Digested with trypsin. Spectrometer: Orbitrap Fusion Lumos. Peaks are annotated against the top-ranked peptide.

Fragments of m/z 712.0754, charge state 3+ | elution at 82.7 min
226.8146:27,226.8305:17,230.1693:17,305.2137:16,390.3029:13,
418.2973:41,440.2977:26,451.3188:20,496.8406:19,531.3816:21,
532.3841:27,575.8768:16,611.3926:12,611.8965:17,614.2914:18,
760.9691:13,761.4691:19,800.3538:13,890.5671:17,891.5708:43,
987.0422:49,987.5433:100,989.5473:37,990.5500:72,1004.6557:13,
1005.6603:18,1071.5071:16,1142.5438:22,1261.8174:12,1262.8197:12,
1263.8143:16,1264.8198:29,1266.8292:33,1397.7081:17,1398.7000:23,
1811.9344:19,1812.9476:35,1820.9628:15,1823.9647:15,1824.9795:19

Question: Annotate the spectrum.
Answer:
  614.2914 y4
  800.3538 y6 +GE
  1071.5071 y9 +SAL
  1142.5438 y10 +A
  1397.7081 y13 +AAL
  440.2977 b3 2+ +(tmtpro)-K(tmtpro)AA
  496.8406 b4 2+ +L
  575.8768 b6 2+ +AS
  611.3926 b7 2+ +A
  760.9691 b10 2+ +LGE
  305.2137 intact tag
  611.8965 b7 2+ isotope
  761.4691 b10 2+ isotope
  1398.7000 y13 isotope

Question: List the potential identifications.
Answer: (tmtpro)-K(tmtpro)AALASALGEYFER
Conf.: near certain

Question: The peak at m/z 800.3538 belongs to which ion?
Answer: The peak at m/z 800.3538 belongs to y6, i.e. the last 6 residues (GEYFER), charge 1+.

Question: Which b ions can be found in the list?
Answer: b3, b4, b6, b7 and b10.

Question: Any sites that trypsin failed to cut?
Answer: 1, namely after K1.

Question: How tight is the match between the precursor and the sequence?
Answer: Using the theoretical m/z of 712.0766, one obtains an error of -1.7 ppm.